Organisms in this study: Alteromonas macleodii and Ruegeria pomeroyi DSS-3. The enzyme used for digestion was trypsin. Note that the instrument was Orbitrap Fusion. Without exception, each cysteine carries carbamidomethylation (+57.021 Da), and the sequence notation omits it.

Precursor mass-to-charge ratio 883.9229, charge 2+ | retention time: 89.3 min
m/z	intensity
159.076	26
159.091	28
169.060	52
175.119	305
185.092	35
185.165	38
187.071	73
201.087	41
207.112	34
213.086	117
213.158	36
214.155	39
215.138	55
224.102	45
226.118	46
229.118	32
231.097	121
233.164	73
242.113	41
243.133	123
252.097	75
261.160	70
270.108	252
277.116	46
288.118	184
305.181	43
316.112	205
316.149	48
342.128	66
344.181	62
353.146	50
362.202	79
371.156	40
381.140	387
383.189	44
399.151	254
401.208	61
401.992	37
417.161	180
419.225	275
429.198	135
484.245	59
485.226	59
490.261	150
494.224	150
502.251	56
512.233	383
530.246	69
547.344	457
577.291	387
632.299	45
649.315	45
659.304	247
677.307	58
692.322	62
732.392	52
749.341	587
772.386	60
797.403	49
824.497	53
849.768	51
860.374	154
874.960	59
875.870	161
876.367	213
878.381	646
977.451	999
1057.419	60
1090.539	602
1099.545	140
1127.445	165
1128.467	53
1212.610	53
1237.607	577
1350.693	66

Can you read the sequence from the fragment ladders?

For the precursor at m/z 883.9229 in charge state 2+, the neutral mass is 1765.831 Da.

Series: y; read from: C-terminus; start: water plus a proton (19.018):
y? 305.181: +286.163 = an unresolved gap
y? 362.202: +57.021 = G
y? 419.225: +57.023 = G
y? 490.261: +71.036 = A
y? 577.291: +87.030 = S
y? 692.322: +115.031 = D
y? 749.341: +57.019 = G
y? 878.381: +129.040 = E
y? 977.451: +99.070 = V
y? 1090.539: +113.088 = L/I
y? 1237.607: +147.068 = F
y? 1350.693: +113.086 = L/I
Spacing between the final y ion and MH+: 416.15 = an unresolved gap

Take a proton (1.007) as the start and read the b series from the N-terminus:
b? 187.071: +186.064 = possibly W, or A + D, or E + G (order not shown)
b? 288.118: +101.047 = T
b? 417.161: +129.043 = E
b? 530.246: +113.085 = L/I
b? 677.307: +147.061 = F

Together the steps give [186.064]TELFLVEGDSAGG[286.163], with each open stretch written as its mass. Read L as L or I.

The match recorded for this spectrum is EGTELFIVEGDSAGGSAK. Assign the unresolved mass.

186.064 Da is EG, whose residues add up to 186.064.
286.163 Da is SAK, whose residues add up to 286.164.
Total: 1765.837 Da calculated, 1765.831 Da from the precursor.

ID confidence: 0.99
Peak labels: 159.076 (a2) | 169.060 (b2-18) | 185.165 (internal IV-28) | 187.071 (b2) | 213.086 (internal TE-18) | 213.158 (internal IV) | 215.138 (internal EL-28) | 229.118 (internal VE) | 231.097 (internal TE) | 233.164 (internal LF-28) | 243.133 (internal EL) | 261.160 (internal LF) | 270.108 (b3-18) | 288.118 (b3) | 305.181 (y3) | 344.181 (internal TEL) | 362.202 (y4) | 399.151 (b4-18) | 401.208 (y5-18) | 417.161 (b4) | 419.225 (y5) | 490.261 (y6) | 502.251 (a5) | 512.233 (b5-18) | 530.246 (b5) | 577.291 (y7) | 649.315 (a6) | 659.304 (b6-18) | 677.307 (b6) | 692.322 (y8) | 749.341 (y9) | 772.386 (b7-18) | 860.374 (y10-18) | 878.381 (y10) | 977.451 (y11) | 1090.539 (y12) | 1237.607 (y13) | 1350.693 (y14)